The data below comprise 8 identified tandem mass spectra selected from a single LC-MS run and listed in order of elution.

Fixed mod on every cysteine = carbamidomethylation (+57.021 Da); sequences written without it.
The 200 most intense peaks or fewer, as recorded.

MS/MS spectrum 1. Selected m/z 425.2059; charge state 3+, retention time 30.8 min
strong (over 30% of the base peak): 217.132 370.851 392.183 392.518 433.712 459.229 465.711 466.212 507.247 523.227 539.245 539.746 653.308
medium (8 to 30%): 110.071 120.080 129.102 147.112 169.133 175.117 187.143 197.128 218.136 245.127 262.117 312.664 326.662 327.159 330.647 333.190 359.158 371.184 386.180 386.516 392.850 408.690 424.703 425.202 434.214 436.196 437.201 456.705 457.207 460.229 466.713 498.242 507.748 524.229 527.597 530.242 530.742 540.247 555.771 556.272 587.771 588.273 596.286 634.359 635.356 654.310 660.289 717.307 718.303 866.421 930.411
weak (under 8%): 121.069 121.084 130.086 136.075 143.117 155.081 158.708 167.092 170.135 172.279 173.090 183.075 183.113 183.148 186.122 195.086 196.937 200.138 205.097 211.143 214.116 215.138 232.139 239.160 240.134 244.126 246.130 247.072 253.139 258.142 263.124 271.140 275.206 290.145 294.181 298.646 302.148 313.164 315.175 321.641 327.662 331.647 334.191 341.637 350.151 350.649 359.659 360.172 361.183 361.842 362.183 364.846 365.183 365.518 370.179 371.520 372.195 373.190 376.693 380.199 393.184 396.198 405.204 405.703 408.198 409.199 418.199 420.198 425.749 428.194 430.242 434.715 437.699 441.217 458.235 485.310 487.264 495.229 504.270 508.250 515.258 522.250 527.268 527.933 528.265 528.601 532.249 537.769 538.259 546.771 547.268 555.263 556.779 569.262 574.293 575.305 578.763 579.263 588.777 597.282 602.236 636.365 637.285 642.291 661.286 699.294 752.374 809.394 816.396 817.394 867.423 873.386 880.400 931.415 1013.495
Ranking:
  VPFGGVGHSGM[Oxidation]GR (near certain, 99%)
Bonds covered: 11 of 12
Residues the ladder does not order: G10-M11
Identified fragments:
ion	m/z
imm H	110.071
imm F	120.080
imm F isotope	121.084
internal GH-CO	167.092
a2	169.133
a2 isotope	170.135
y1	175.117
internal GH	195.086
b2	197.128
internal FG	205.097
internal GGV	214.116
internal PF-CO	217.132
internal PF-CO isotope	218.136
y2	232.139
internal PF	245.127
internal PF isotope	246.130
y5++	262.117
internal GGVG	271.140
y6-CH4SO++	298.646
internal PFG	302.148
y3-CH4SO	315.175
y6-H2O++	321.641
y7-CH4SO++	327.159
y7-CH4SO++ isotope	327.662
y6++	330.647
y7-H2O++	350.151
y7-H2O++ isotope	350.649
y7++	359.158
y7++ isotope	359.659
internal FGGV	361.183
y4-CH4SO	372.195
y8-CH4SO++	376.693
y12+++	392.183
y12+++ isotope	392.518
y12+++ 2nd isotope	392.850
y12+++ 3rd isotope	393.184
y9-CH4SO++	405.204
y9-CH4SO++ isotope	405.703
y8++	408.690
y9-H2O++	428.194
a5	430.242
y10-CH4SO++	433.712
y10-CH4SO++ isotope	434.214
y10-CH4SO++ 2nd isotope	434.715
y4	436.196
y9++	437.201
y9++ isotope	437.699
y10-H2O++	456.705
y10-H2O++ isotope	457.207
b5	458.235
y5-CH4SO	459.229
y5-CH4SO isotope	460.229
y10++	465.711
y10++ isotope	466.212
y10++ 2nd isotope	466.713
y11-CH4SO++	507.247
y11-CH4SO++ isotope	507.748
y11-CH4SO++ 2nd isotope	508.250
internal PFGGVG	515.258
y5	523.227
y5 isotope	524.229
y11-H2O++	530.242
y11-H2O++ isotope	530.742
y11++	539.245
y11++ isotope	539.746
y11++ 2nd isotope	540.247
y12-CH4SO++	555.771
y12-CH4SO++ isotope	556.272
y12-CH4SO++ 2nd isotope	556.779
y12-H2O++	578.763
y12-H2O++ isotope	579.263
y12++	587.771
y12++ isotope	588.273
y12++ 2nd isotope	588.777
y6-CH4SO	596.286
y7-CH4SO	653.308
y7-CH4SO isotope	654.310
y6	660.289
y7-H2O	699.294
y7	717.307
y8-CH4SO	752.374
y9-CH4SO	809.394
y10-CH4SO	866.421
y10-CH4SO isotope	867.423
y9	873.386
y10	930.411
y10 isotope	931.415

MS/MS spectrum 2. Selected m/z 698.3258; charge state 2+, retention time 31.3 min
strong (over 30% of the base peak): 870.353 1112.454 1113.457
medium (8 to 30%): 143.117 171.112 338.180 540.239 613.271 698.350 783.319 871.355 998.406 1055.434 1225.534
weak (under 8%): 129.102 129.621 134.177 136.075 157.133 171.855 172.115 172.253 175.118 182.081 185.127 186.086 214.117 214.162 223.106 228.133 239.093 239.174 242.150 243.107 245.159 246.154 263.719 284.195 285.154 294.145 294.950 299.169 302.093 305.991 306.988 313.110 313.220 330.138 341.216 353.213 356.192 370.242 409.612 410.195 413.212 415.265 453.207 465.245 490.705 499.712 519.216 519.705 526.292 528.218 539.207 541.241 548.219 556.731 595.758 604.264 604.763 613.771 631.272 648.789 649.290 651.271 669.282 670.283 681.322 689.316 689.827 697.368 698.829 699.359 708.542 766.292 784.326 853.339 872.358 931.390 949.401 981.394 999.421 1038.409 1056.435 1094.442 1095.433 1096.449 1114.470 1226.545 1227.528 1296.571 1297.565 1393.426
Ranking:
  VAIGGQSNESDRY (near certain, 99%)
Bonds covered: 12 of 12
Residues the ladder does not order: none
Identified fragments:
ion	m/z
imm Y	136.075
a2	143.117
internal AI-CO	157.133
b2	171.112
b2 isotope	172.115
y1	182.081
internal AI	185.127
internal GQ	186.086
internal IGG	228.133
internal AIG	242.150
internal GGQ	243.107
b3	284.195
internal AIGG	299.169
a4	313.220
internal QSN	330.138
y2	338.180
b4	341.216
internal IGGQ	356.192
y3	453.207
y8-H2O++	490.705
y8++	499.712
y9-H2O++	519.216
y9-NH3++	519.705
b6	526.292
y9++	528.218
y4	540.239
y4 isotope	541.241
y10-NH3++	548.219
y10++	556.731
y11-H2O++	604.264
y11-NH3++	604.763
y11++	613.271
y11++ isotope	613.771
y12++	648.789
y12++ isotope	649.290
y5-H2O	651.271
y5	669.282
y5 isotope	670.283
parent-H2O++	689.316
y6-NH3	766.292
y6	783.319
y6 isotope	784.326
y7	870.353
y7 isotope	871.355
y7 2nd isotope	872.358
y8-NH3	981.394
y8	998.406
y9-NH3	1038.409
y9	1055.434
y9 isotope	1056.435
y10-H2O	1094.442
y10-NH3	1095.433
y10	1112.454
y10 isotope	1113.457
y10 2nd isotope	1114.470
y11	1225.534
y11 isotope	1226.545
y12	1296.571
y12 isotope	1297.565

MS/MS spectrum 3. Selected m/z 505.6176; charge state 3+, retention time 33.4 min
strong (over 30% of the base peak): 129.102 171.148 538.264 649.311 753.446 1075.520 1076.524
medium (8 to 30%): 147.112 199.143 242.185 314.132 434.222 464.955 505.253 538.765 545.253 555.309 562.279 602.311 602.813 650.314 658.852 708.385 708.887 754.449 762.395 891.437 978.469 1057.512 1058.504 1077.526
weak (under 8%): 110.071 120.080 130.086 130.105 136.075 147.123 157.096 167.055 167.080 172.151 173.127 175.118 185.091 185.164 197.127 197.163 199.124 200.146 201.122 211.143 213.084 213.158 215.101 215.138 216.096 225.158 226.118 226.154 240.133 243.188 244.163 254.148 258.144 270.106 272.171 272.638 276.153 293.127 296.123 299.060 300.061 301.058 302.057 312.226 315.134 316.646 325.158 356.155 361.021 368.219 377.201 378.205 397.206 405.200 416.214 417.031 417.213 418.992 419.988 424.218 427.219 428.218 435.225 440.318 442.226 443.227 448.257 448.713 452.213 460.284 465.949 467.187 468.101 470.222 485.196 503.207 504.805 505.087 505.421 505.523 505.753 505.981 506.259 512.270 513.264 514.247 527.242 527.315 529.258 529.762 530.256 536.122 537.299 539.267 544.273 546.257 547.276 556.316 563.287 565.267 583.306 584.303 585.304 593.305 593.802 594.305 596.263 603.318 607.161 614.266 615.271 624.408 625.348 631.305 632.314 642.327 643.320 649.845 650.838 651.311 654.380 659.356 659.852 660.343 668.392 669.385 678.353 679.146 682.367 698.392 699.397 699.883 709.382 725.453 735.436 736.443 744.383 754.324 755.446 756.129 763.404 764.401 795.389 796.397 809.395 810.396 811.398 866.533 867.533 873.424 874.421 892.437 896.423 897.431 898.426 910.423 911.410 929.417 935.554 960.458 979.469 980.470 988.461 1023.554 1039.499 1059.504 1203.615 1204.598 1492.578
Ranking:
  VVLKPSEISQGTEK (near certain, 99%)
Bonds covered: 13 of 13
Residues the ladder does not order: none
Identified fragments:
ion	m/z
y1-H2O	129.102
y1-NH3	130.086
y1-H2O isotope	130.105
y1	147.112
internal PS-CO	157.096
internal PS-H2O	167.080
a2	171.148
a2 isotope	172.151
internal IS-CO	173.127
internal PS	185.091
internal VL-CO	185.164
b2	199.143
b2 isotope	200.146
internal IS	201.122
internal VL	213.158
internal SQ	216.096
internal KP	226.154
internal LK	242.185
internal LK isotope	243.188
y2-H2O	258.144
y5-H2O++	272.638
y2	276.153
internal PSE-H2O	296.123
b3	312.226
internal PSE	314.132
internal PSE isotope	315.134
y6-NH3++	316.646
y6++	325.158
b7-H2O++	368.219
y3	377.201
y3 isotope	378.205
y4-H2O	416.214
internal PSEI	427.219
internal PSEI isotope	428.218
y4	434.222
y4 isotope	435.225
b4	440.318
internal KPSE	442.226
internal KPSE isotope	443.227
internal PSEIS	514.247
y10-H2O++	529.258
y10-H2O++ isotope	529.762
y10++	538.264
y10++ isotope	538.765
y10++ 2nd isotope	539.267
y5-H2O	544.273
y5-NH3	545.253
y5-NH3 isotope	546.257
y5	562.279
y5 isotope	563.287
y11-H2O++	593.305
y11-H2O++ isotope	593.802
y11-H2O++ 2nd isotope	594.305
y11++	602.311
y11++ isotope	602.813
y11++ 2nd isotope	603.318
b6	624.408
y6-H2O	631.305
y6-H2O isotope	632.314
y6	649.311
y12-H2O++	649.845
y6 isotope	650.314
y6 2nd isotope	651.311
y12++	658.852
y12++ isotope	659.356
y12++ 2nd isotope	659.852
y13++	708.385
y13++ isotope	708.887
a7	725.453
b7-H2O	735.436
b7-H2O isotope	736.443
y7-H2O	744.383
b7	753.446
b7 isotope	754.449
b7 2nd isotope	755.446
y7	762.395
y7 isotope	763.404
y7 2nd isotope	764.401
b8	866.533
b8 isotope	867.533
y8-H2O	873.424
y8-H2O isotope	874.421
y8	891.437
y8 isotope	892.437
b9-H2O	935.554
y9-H2O	960.458
y9	978.469
y9 isotope	979.469
y9 2nd isotope	980.470
y10-H2O	1057.512
y10	1075.520
y10 isotope	1076.524
y10 2nd isotope	1077.526
y11	1203.615

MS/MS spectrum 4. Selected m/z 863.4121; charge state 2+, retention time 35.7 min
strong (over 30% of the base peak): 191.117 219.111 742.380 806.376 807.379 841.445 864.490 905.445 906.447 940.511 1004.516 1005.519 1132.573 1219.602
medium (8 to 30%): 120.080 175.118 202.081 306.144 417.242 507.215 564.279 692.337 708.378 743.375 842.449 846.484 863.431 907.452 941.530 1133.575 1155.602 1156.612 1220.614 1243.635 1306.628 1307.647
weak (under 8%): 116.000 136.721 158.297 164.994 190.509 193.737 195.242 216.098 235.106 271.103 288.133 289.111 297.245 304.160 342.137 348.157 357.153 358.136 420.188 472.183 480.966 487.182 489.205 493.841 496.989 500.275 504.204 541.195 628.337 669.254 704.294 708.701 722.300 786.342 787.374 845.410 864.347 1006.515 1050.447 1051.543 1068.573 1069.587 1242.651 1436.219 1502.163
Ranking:
  AFSNSSQVVNQM[Oxidation]LER (near certain, 99%)
Bonds covered: 13 of 14
Residues the ladder does not order: A1-F2
Identified fragments:
ion	m/z
imm F	120.080
y1	175.118
a2	191.117
internal SN	202.081
internal SQ	216.098
b2	219.111
internal FS	235.106
internal SNS-H2O	271.103
b3-H2O	288.133
internal SNS	289.111
y2	304.160
b3	306.144
y3	417.242
b4	420.188
b5-H2O	489.205
b5	507.215
y4	564.279
y5-CH4SO	628.337
y5	692.337
b7-H2O	704.294
b7	722.300
y6-CH4SO	742.380
y6	806.376
y6 isotope	807.379
y7-CH4SO	841.445
y7-CH4SO isotope	842.449
y7	905.445
y7 isotope	906.447
y7 2nd isotope	907.452
y8-CH4SO	940.511
y8	1004.516
y8 isotope	1005.519
y8 2nd isotope	1006.515
y9-CH4SO	1068.573
y9	1132.573
y9 isotope	1133.575
y10-CH4SO	1155.602
y10-CH4SO isotope	1156.612
y10	1219.602
y10 isotope	1220.614
y11	1306.628

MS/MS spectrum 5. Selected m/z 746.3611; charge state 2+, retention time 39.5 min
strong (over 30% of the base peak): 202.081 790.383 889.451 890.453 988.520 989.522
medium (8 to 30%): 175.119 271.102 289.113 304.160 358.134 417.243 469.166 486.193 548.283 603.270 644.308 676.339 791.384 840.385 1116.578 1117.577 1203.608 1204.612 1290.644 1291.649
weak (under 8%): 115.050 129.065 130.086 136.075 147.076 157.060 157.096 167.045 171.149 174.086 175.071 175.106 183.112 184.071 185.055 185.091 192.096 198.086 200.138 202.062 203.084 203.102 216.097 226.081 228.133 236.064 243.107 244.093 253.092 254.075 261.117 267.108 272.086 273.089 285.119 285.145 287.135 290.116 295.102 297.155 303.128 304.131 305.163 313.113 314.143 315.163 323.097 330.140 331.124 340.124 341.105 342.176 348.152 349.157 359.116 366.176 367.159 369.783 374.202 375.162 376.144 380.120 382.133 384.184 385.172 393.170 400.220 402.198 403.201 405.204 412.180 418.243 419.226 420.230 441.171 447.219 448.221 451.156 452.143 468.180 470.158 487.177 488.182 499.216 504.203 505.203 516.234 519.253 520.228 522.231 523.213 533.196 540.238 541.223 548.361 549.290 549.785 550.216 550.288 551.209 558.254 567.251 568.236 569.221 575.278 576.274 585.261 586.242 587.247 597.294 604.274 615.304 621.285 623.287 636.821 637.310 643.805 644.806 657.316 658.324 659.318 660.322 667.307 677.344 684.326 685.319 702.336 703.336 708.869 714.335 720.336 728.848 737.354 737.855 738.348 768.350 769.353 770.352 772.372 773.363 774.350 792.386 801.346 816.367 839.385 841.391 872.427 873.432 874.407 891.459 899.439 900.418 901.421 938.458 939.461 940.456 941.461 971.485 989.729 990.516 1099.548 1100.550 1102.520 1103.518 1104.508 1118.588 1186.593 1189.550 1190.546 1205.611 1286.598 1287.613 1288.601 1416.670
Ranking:
  SNSSQVVNQMLER (near certain, 99%)
Bonds covered: 11 of 12
Residues the ladder does not order: S1-N2
Identified fragments:
ion	m/z
internal SS-CO	147.076
internal SS-H2O	157.060
a2	174.086
internal SS	175.071
y1	175.119
b2-H2O	184.071
b2-NH3	185.055
internal SQ-H2O	198.086
internal QV-CO	200.138
b2	202.081
b2 isotope	203.084
internal SQ	216.097
internal QV	228.133
internal NQ	243.107
a3	261.117
b3-H2O	271.102
b3-NH3	272.086
b3-NH3 isotope	273.089
internal SSQ-H2O	285.119
y2-NH3	287.135
b3	289.113
b3 isotope	290.116
internal SQV-H2O	297.155
internal SSQ	303.128
internal SSQ isotope	304.131
y2	304.160
y2 isotope	305.163
internal SQV	315.163
internal VNQ	342.176
a4	348.152
b4-H2O	358.134
b4-NH3	359.116
b4	376.144
y3-NH3	400.220
internal SSQV	402.198
internal SSQV isotope	403.201
y3	417.243
y3 isotope	418.243
b5-H2O	486.193
b5-NH3	487.177
b5-NH3 isotope	488.182
b5	504.203
b5 isotope	505.203
y4	548.283
y4 isotope	549.290
y9-H2O++	549.785
y9-H2O++ isotope	550.288
a6	575.278
b6-H2O	585.261
b6-NH3	586.242
b6-NH3 isotope	587.247
b6	603.270
b6 isotope	604.274
y11-H2O++	636.821
y11-NH3++	637.310
y5-NH3	659.318
y5-NH3 isotope	660.322
y5	676.339
y5 isotope	677.344
b7-H2O	684.326
b7	702.336
b7 isotope	703.336
parent-H2O++	737.354
parent-H2O++ isotope	737.855
y6-H2O	772.372
y6-NH3	773.363
y6	790.383
y6 isotope	791.384
y6 2nd isotope	792.386
y7-NH3	872.427
y7-NH3 isotope	873.432
y7	889.451
y7 isotope	890.453
y7 2nd isotope	891.459
y8-NH3	971.485
y8	988.520
y8 isotope	989.522
y9-NH3	1099.548
y9-NH3 isotope	1100.550
y9	1116.578
y9 isotope	1117.577
y9 2nd isotope	1118.588
y10-NH3	1186.593
y10	1203.608
y10 isotope	1204.612
y10 2nd isotope	1205.611
y11	1290.644
y11 isotope	1291.649

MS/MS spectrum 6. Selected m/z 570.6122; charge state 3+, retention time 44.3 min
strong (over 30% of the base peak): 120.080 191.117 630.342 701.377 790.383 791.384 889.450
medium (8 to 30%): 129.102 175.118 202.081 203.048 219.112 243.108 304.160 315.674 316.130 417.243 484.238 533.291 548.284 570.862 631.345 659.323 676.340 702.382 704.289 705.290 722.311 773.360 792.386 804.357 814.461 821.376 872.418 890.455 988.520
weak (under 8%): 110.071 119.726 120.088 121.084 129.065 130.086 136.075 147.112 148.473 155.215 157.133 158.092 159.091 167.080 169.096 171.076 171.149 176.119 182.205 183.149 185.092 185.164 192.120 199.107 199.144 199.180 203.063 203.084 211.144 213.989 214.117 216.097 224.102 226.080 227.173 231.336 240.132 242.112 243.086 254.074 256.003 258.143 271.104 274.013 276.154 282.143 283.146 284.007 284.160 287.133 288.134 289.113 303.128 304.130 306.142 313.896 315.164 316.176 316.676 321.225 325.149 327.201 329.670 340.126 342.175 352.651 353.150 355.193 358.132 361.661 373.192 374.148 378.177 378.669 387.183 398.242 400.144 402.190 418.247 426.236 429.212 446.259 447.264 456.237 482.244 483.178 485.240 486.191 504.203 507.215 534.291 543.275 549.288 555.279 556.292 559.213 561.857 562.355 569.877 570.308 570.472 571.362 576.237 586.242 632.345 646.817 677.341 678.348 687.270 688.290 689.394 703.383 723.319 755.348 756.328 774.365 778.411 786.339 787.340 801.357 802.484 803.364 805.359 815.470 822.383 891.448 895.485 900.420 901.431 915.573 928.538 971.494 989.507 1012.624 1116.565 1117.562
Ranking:
  AFSNSSQVVNQMLER (near certain, 99%)
Bonds covered: 12 of 14
Residues the ladder does not order: A1-F2, N4-S5
Identified fragments:
ion	m/z
imm F	120.080
imm F isotope	121.084
y1-NH3	158.092
internal VV-CO	171.149
y1	175.118
a2	191.117
a2 isotope	192.120
internal VV	199.144
internal SN	202.081
internal SN isotope	203.084
internal VN	214.117
internal SQ	216.097
b2	219.112
internal NQ	243.108
internal SNS-H2O	271.104
y2-NH3	287.133
b3-H2O	288.134
internal SNS	289.113
internal SSQ	303.128
y2	304.160
b3	306.142
internal SQV	315.164
internal QVV	327.201
y5-H2O++	329.670
internal VNQ	342.175
internal NQM	374.148
y6-NH3++	387.183
y3	417.243
y3 isotope	418.247
b5	507.215
y4	548.284
y4 isotope	549.288
b6-H2O	576.237
y5	676.340
y5 isotope	677.341
y5 2nd isotope	678.348
b7-H2O	704.289
b7-H2O isotope	705.290
b7	722.311
b7 isotope	723.319
y6-NH3	773.360
y6-NH3 isotope	774.365
y6	790.383
y6 isotope	791.384
y6 2nd isotope	792.386
b8-H2O	803.364
b8-NH3	804.357
b8-NH3 isotope	805.359
b8	821.376
b8 isotope	822.383
y7-NH3	872.418
y7	889.450
y7 isotope	890.455
y8-NH3	971.494
y8	988.520
y9	1116.565
y9 isotope	1117.562

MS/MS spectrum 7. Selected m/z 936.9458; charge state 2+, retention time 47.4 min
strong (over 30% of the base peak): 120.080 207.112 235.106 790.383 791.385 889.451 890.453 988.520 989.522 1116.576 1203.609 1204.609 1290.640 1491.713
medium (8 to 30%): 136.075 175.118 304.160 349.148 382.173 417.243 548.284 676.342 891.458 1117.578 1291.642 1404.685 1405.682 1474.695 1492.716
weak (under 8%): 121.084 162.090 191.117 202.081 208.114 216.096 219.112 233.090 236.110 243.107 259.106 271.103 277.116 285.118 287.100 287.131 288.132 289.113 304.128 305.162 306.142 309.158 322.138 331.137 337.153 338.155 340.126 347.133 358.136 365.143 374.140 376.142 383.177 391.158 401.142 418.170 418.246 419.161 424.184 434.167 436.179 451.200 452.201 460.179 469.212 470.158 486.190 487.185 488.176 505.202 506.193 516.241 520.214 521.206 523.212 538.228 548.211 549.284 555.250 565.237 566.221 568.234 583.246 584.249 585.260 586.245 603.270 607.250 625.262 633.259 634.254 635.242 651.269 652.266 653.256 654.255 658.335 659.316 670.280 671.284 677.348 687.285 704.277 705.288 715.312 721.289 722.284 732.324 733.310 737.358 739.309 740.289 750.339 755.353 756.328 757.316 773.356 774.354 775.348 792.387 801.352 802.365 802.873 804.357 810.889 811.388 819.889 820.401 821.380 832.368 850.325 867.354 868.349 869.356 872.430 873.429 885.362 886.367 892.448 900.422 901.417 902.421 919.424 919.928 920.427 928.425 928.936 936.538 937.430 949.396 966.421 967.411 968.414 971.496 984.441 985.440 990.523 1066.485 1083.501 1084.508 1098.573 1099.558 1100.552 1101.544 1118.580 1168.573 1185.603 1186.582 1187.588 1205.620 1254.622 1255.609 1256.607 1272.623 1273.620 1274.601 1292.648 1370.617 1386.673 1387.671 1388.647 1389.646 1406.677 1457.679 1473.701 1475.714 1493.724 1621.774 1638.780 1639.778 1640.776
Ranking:
  YAFSNSSQVVNQMLER (near certain, 99%)
Bonds covered: 14 of 15
Residues the ladder does not order: Y1-A2
Identified fragments:
ion	m/z
imm F	120.080
imm F isotope	121.084
imm Y	136.075
y1	175.118
internal AF-CO	191.117
internal SN	202.081
a2	207.112
a2 isotope	208.114
internal SQ	216.096
internal AF	219.112
b2	235.106
b2 isotope	236.110
internal NQ	243.107
internal SNS-H2O	271.103
y2-NH3	287.131
internal AFS-H2O	288.132
internal SNS	289.113
y2	304.160
y2 isotope	305.162
internal AFS	306.142
internal FSN-H2O	331.137
internal FSN	349.148
internal SNSS	376.142
b3	382.173
b3 isotope	383.177
y3	417.243
y3 isotope	418.246
internal FSNS	436.179
b4-H2O	451.200
b4-H2O isotope	452.201
y4	548.284
y4 isotope	549.284
a5	555.250
b5-H2O	565.237
b5-NH3	566.221
b5	583.246
b5 isotope	584.249
b6-H2O	652.266
b6-NH3	653.256
b6-NH3 isotope	654.255
y5-H2O	658.335
y5-NH3	659.316
b6	670.280
b6 isotope	671.284
y5	676.342
y5 isotope	677.348
y13-H2O++	737.358
b7-NH3	740.289
b7	757.316
y6-NH3	773.356
y6-NH3 isotope	774.354
y6	790.383
y6 isotope	791.385
y6 2nd isotope	792.387
y14-H2O++	810.889
y14-NH3++	811.388
y14++	819.889
b8-H2O	867.354
b8-NH3	868.349
b8-NH3 isotope	869.356
y7-NH3	872.430
y7-NH3 isotope	873.429
b8	885.362
b8 isotope	886.367
y7	889.451
y7 isotope	890.453
y7 2nd isotope	891.458
parent-NH3++	928.425
b9-H2O	966.421
b9-NH3	967.411
b9-NH3 isotope	968.414
y8-NH3	971.496
b9	984.441
b9 isotope	985.440
y8	988.520
y8 isotope	989.522
y8 2nd isotope	990.523
b10-NH3	1066.485
b10	1083.501
b10 isotope	1084.508
y9-H2O	1098.573
y9-NH3	1099.558
y9-NH3 isotope	1100.552
y9	1116.576
y9 isotope	1117.578
y9 2nd isotope	1118.580
y10-H2O	1185.603
y10-NH3	1186.582
y10-NH3 isotope	1187.588
y10	1203.609
y10 isotope	1204.609
y10 2nd isotope	1205.620
y11-H2O	1272.623
y11-NH3	1273.620
y11	1290.640
y11 isotope	1291.642
y11 2nd isotope	1292.648
y12-H2O	1386.673
y12	1404.685
y12 isotope	1405.682
y12 2nd isotope	1406.677
y13-H2O	1473.701
y13-NH3	1474.695
y13	1491.713
y13 isotope	1492.716
y13 2nd isotope	1493.724
y14	1638.780
y14 isotope	1639.778
y14 2nd isotope	1640.776

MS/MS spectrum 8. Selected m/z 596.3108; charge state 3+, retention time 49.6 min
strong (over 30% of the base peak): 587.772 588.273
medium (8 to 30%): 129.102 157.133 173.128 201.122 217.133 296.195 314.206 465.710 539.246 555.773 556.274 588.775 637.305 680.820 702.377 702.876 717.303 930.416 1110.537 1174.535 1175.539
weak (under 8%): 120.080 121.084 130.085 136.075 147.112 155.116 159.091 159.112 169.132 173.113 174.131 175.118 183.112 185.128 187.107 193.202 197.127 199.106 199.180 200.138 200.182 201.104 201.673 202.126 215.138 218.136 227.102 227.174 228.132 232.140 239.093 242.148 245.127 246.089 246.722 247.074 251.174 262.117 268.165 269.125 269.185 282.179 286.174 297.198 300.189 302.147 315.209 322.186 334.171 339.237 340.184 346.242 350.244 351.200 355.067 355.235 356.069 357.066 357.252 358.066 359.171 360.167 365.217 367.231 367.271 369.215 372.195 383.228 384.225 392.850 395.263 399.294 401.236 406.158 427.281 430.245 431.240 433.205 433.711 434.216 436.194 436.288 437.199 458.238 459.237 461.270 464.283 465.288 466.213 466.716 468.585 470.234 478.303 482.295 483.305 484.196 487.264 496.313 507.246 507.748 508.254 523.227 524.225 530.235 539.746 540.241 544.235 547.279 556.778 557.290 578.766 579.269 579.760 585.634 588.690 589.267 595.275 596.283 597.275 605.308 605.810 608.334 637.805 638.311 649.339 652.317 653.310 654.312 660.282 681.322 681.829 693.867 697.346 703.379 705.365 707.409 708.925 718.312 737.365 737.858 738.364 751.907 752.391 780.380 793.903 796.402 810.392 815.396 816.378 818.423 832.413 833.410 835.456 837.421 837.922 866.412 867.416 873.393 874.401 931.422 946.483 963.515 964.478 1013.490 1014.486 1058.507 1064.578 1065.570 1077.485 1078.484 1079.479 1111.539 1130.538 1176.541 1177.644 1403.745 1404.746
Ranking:
  ISLLSVPFGGVGHSGM[Oxidation]GR (near certain, 99%)
Bonds covered: 16 of 17
Residues the ladder does not order: G15-M16
Identified fragments:
ion	m/z
imm F	120.080
imm F isotope	121.084
internal SV-CO	159.112
internal VP-CO	169.132
a2	173.128
a2 isotope	174.131
y1	175.118
b2-H2O	183.112
internal SV	187.107
internal VP	197.127
internal LL-CO	199.180
internal LL-CO isotope	200.182
b2	201.122
b2 isotope	202.126
internal PF-CO	217.133
internal PF-CO isotope	218.136
internal LL	227.174
y2	232.140
internal PF	245.127
y5++	262.117
internal LSV-H2O	282.179
b3-H2O	296.195
b3-H2O isotope	297.198
internal LSV	300.189
internal PFG	302.147
b3	314.206
b3 isotope	315.209
internal PFGG	359.171
y4-CH4SO	372.195
internal SLLS	401.236
y10-CH4SO++	433.711
y10-CH4SO++ isotope	434.216
y4	436.194
y4 isotope	437.199
internal PFGGV	458.238
y10++	465.710
y10++ isotope	466.213
y10++ 2nd isotope	466.716
b5-H2O	496.313
y11-CH4SO++	507.246
y11-CH4SO++ isotope	507.748
y5	523.227
y5 isotope	524.225
y11-H2O++	530.235
y11++	539.246
y11++ isotope	539.746
y12-CH4SO++	555.773
y12-CH4SO++ isotope	556.274
y12-CH4SO++ 2nd isotope	556.778
y12-H2O++	578.766
y12-H2O++ isotope	579.269
y12++	587.772
y12++ isotope	588.273
y12++ 2nd isotope	588.775
y6-CH4SO	596.283
y13-CH4SO++	605.308
y13-CH4SO++ isotope	605.810
y13++	637.305
y13++ isotope	637.805
y13++ 2nd isotope	638.311
y7-CH4SO	653.310
y7-CH4SO isotope	654.312
y6	660.282
y14++	680.820
y14++ isotope	681.322
y14++ 2nd isotope	681.829
y15-CH4SO++	705.365
y7	717.303
y7 isotope	718.312
y15++	737.365
y16++	793.903
y8	816.378
y17++	837.421
y17++ isotope	837.922
y10-CH4SO	866.412
y10-CH4SO isotope	867.416
y9	873.393
y9 isotope	874.401
y10	930.416
y10 isotope	931.422
y11-CH4SO	1013.490
y11-CH4SO isotope	1014.486
y11	1077.485
y12-CH4SO	1110.537
y12-CH4SO isotope	1111.539
y12	1174.535
y12 isotope	1175.539
y12 2nd isotope	1176.541

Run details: The sample originates from Homo sapiens. Spectra were acquired by HCD fragmentation.